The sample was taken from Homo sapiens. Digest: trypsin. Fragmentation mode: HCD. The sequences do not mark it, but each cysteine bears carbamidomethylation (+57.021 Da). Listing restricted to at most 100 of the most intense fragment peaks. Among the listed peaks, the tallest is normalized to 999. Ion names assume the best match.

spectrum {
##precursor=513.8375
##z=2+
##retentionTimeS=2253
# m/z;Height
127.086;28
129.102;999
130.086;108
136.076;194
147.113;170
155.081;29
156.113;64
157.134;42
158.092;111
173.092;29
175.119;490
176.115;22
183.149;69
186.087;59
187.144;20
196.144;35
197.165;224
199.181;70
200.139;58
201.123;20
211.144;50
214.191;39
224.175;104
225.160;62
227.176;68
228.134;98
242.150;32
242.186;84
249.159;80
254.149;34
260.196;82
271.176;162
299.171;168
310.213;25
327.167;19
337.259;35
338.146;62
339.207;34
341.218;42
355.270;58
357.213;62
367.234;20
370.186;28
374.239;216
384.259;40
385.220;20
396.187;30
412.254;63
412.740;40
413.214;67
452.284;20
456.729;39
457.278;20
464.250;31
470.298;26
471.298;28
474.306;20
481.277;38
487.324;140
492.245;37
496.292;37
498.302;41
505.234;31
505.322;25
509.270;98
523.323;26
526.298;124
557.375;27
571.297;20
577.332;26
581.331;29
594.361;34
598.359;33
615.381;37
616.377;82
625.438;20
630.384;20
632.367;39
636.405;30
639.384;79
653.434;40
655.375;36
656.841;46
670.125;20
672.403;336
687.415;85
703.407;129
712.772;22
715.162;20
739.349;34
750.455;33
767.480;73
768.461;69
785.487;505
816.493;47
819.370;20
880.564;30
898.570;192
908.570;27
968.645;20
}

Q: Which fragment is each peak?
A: 129.102 is y(1)-H2O; 130.086 is y(1)-NH3; 147.113 is y(1); 214.191 is a(2); 224.175 is b(2)-H2O; 225.160 is b(2)-NH3; 242.186 is b(2); 260.196 is y(2); 299.171 is internal IGQ; 337.259 is b(3)-H2O; 341.218 is internal LNL; 355.270 is b(3); 357.213 is y(3)-NH3; 374.239 is y(3); 412.254 is internal LIGQ; 413.214 is internal GQLN; 470.298 is y(4)-NH3; 487.324 is y(4); 505.322 is precursor-NH3++; 523.323 is b(5)-NH3; 598.359 is y(5)-NH3; 615.381 is y(5); 625.438 is a(6); 636.405 is b(6)-NH3; 653.434 is b(6); 655.375 is y(6)-NH3; 672.403 is y(6); 750.455 is b(7)-NH3; 767.480 is b(7); 768.461 is y(7)-NH3; 785.487 is y(7); 880.564 is b(8); 898.570 is y(8)

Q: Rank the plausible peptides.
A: KLIGQLNLK (99%)

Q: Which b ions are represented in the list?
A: b2, b3, b6, b7 and b8.